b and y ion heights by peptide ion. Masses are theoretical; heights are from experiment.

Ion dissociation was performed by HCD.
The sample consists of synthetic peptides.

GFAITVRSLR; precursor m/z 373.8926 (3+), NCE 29
175.119 <0.090> [y1]
205.097 <0.090> [b2]
276.134 <0.010> [b3]
288.203 <0.010> [y2]
315.706 <0.020> [y5^2]
366.230 <0.100> [y6^2]
375.235 <0.030> [y3]
422.772 <0.240> [y7^2]
458.290 <1.000> [y8^2]
531.825 <0.010> [y9^2]
731.452 <0.010> [y6]

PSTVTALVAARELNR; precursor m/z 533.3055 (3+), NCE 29
175.119 <0.060> [y1]
185.092 <0.150> [b2]
286.140 <0.070> [b3]
385.208 <0.030> [b4]
402.246 <0.020> [y3]
415.236 <0.020> [y7^2]
464.770 <0.040> [y8^2]
521.312 <0.170> [y9^2]
531.289 <0.010> [y4]
556.830 <0.180> [y10^2]
598.835 <0.010> [b12^2]
607.354 <0.670> [y11^2]
656.888 <0.350> [y12^2]
670.377 <0.020> [b7]
707.412 <0.770> [y13^2]
712.399 <0.020> [b14^2]
750.928 <1.000> [y14^2]
911.520 <0.020> [b10]

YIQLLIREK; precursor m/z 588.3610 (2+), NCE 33
147.113 <0.330> [y1]
277.155 <0.240> [b2]
405.213 <0.280> [b3]
432.257 <0.160> [y3]
450.287 <0.170> [y7^2]
450.787 <0.030> [b7^2]
506.829 <0.110> [y8^2]
518.297 <0.070> [b4]
545.341 <0.280> [y4]
631.381 <0.020> [b5]
658.425 <0.520> [y5]
771.509 <0.640> [y6]
899.567 <1.000> [y7]
900.567 <0.390> [b7]
1012.651 <0.070> [y8]

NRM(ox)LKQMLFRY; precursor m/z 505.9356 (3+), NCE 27
182.081 <1.000> [y1]
394.216 <0.300> [b6^2]
429.221 <0.100> [y6^2]
459.736 <0.200> [b7^2]
531.271 <0.500> [b4]
598.335 <0.500> [y4]
659.366 <0.500> [b5]
729.375 <0.800> [y5]
857.434 <0.500> [y6]

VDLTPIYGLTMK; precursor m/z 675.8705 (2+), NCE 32
147.113 <0.030> [y1]
215.103 <0.240> [b2]
278.153 <0.030> [y2]
328.187 <0.200> [b3]
379.201 <0.090> [y3]
429.234 <0.140> [b4]
461.757 <0.190> [y8^2]
492.285 <0.030> [y4]
512.281 <0.030> [y9^2]
549.307 <0.130> [y5]
712.370 <0.260> [y6]
825.454 <0.070> [y7]
922.507 <1.000> [y8]
1023.554 <0.150> [y9]
1136.638 <0.060> [y10]
1251.665 <0.050> [y11]